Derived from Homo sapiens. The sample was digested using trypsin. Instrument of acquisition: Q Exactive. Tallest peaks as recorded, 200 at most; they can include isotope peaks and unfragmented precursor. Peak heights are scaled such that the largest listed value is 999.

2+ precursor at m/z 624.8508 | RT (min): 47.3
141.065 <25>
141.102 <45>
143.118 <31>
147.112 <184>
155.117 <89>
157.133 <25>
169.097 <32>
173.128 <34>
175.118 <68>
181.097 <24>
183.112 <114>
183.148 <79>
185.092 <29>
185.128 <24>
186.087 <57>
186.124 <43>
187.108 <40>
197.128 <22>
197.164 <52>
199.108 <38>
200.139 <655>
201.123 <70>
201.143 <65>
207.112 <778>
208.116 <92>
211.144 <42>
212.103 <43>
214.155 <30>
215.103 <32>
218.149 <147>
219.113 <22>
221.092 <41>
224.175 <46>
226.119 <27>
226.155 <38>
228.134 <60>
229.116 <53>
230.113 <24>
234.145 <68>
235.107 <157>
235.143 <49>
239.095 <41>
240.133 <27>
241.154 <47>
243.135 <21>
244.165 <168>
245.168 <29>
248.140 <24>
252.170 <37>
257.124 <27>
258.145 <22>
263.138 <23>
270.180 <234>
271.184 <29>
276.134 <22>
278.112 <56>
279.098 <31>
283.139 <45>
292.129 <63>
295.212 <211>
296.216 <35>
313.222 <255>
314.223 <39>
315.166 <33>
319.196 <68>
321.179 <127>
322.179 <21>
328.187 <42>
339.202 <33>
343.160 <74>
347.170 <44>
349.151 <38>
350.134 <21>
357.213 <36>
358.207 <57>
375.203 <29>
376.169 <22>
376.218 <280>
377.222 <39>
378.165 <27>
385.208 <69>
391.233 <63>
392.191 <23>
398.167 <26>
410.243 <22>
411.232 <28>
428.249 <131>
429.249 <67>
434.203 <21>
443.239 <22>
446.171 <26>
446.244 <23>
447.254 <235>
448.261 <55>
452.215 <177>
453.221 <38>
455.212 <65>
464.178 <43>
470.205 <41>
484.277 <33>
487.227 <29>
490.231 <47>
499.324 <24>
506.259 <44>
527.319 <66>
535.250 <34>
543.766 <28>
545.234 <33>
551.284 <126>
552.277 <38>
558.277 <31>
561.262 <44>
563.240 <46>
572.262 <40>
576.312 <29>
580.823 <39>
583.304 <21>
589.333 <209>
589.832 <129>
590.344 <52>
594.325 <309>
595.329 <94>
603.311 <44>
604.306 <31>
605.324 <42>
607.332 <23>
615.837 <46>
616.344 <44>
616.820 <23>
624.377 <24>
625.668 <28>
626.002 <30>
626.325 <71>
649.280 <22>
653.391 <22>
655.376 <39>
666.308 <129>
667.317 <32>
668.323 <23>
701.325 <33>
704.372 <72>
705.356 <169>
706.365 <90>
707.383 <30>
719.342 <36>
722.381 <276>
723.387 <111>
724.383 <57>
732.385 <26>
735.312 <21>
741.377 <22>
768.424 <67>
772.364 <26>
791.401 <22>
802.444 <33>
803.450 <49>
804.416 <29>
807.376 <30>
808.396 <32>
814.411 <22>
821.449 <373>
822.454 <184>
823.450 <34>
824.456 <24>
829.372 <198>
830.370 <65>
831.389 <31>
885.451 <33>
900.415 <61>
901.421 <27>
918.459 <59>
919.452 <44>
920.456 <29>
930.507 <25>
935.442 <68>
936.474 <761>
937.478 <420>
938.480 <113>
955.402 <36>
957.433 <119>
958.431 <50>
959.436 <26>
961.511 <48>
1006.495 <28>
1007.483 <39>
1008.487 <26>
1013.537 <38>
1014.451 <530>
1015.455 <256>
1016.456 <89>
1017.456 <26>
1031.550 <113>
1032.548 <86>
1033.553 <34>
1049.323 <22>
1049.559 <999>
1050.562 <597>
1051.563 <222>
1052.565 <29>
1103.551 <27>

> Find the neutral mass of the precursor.
By the relation M = (m/z − 1.00728) × 2, M is 1247.687 Da.

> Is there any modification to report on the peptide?
None to report.

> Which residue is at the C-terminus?
Lysine, symbol K.

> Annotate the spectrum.
m/z 147.11: y1
m/z 218.15: y2
m/z 319.20: y3
m/z 376.22: y4
m/z 447.25: y5
m/z 594.33: y6
m/z 722.38: y7
m/z 821.45: y8
m/z 411.23: y8 2+
m/z 936.47: y9
m/z 1049.56: y10
m/z 589.33: y11 2+
m/z 200.14: b2
m/z 313.22: b3
m/z 428.25: b4
m/z 527.32: b5
m/z 655.38: b6
m/z 802.44: b7
m/z 930.51: b9
m/z 1031.55: b10
m/z 201.12: y2-NH3
m/z 358.21: y4-H2O
m/z 576.31: y6-H2O
m/z 704.37: y7-H2O
m/z 705.36: y7-NH3
m/z 804.42: y8-NH3
m/z 918.46: y9-H2O
m/z 580.82: y11-NH3 2+
m/z 183.11: b2-NH3
m/z 295.21: b3-H2O
m/z 410.24: b4-H2O
m/z 1013.54: b10-H2O
m/z 499.32: a5
m/z 187.11: int. DV-CO
m/z 212.10: int. AGT-H2O
m/z 215.10: int. DV
m/z 219.11: int. FA
m/z 228.13: int. VQ
m/z 229.12: int. LD
m/z 230.11: int. AGT
m/z 248.14: int. QF-CO
m/z 276.13: int. QF
m/z 328.19: int. LDV
m/z 343.16: int. DVQ
m/z 347.17: int. QFA
m/z 357.21: int. KLD
m/z 375.20: int. VQF
m/z 490.23: int. DVQF
m/z 201.14: b2 isotope
m/z 296.22: b3-H2O isotope
m/z 314.22: b3 isotope
m/z 377.22: y4 isotope
m/z 429.25: b4 isotope
m/z 448.26: y5 isotope
m/z 589.83: y11 2+ isotope
m/z 595.33: y6 isotope
m/z 706.37: y7-NH3 isotope
m/z 723.39: y7 isotope
m/z 822.45: y8 isotope
m/z 823.45: y8 2nd isotope
m/z 824.46: y8 3rd isotope
m/z 937.48: y9 isotope
m/z 938.48: y9 2nd isotope
m/z 1032.55: b10 isotope
m/z 1033.55: b10 2nd isotope
m/z 1050.56: y10 isotope
m/z 1051.56: y10 2nd isotope
m/z 1052.57: y10 3rd isotope

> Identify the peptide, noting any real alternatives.
1. AKLDVQFAGTAK	very high
Probable second peptide in the scan: GKKPIEDPANDTVDFPK/3 at m/z 624.32, with b2 186.12, y2 244.17, y3 391.23, y4 506.26, y5 605.32, b7 768.42, y8 935.44